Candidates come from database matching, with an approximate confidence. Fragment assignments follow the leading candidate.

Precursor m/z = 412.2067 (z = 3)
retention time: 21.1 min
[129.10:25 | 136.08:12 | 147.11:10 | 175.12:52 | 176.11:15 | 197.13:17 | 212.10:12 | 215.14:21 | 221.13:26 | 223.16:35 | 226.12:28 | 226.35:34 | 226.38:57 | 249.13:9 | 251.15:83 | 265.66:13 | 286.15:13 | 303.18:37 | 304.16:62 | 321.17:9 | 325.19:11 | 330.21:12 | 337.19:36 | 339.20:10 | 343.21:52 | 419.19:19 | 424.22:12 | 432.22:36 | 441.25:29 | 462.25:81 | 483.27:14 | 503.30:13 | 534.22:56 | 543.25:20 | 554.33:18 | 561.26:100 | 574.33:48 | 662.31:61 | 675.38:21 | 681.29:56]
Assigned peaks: 175.12: y1, 221.13: b4²⁺, 286.15: y2-H2O, 304.16: y2, 339.20: int(PQI), 419.19: y3, 424.22: b4-NH3, 441.25: b4, 534.22: y4, 554.33: b5, 681.29: y5
Top hit: KSPQIFDDER (99%)
Modified residues: none
Elemental formula: C53H83N15O19
Precursor error: -0.6 ppm
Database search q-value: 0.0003
Organism: Homo sapiens
Measured neutral mass: 1233.598 Da

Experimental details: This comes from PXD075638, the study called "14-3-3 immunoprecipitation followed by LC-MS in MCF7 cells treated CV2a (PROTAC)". Sample from Homo sapiens. Recorded for this sample: strain: MCF7; material: cells; extract: pan-14-3-3 immunoprecipitation. Protease for the digest: trypsin. Spectra were recorded on Orbitrap Exploris 480 using HCD fragmentation.